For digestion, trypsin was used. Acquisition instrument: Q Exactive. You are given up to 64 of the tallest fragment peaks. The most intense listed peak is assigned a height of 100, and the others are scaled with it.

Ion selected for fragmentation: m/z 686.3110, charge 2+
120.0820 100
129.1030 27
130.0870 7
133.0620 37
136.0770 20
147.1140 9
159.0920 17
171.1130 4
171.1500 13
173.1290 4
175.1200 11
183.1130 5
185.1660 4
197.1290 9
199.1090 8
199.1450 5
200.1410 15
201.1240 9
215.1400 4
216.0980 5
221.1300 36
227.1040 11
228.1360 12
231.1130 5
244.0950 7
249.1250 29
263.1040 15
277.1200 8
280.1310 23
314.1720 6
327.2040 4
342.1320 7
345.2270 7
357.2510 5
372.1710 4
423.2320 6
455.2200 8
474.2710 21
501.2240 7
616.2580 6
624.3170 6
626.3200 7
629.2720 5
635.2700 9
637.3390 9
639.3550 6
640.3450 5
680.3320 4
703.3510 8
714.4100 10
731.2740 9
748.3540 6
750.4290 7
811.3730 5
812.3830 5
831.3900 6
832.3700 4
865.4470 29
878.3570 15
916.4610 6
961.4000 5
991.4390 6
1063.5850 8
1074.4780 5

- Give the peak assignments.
  133.0620  y1 +N
280.1310  y2 +F
244.0950  b2 +DQ
501.2240  b4 +KE
616.2580  b5 +D
731.2740  b6 +D
878.3570  b7 +F
991.4390  b8 +I
263.1040  y2-NH3
1074.4780  b9-H2O
216.0980  a2
120.0820  F immonium

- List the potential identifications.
  1. DQKEDDFITFN 99%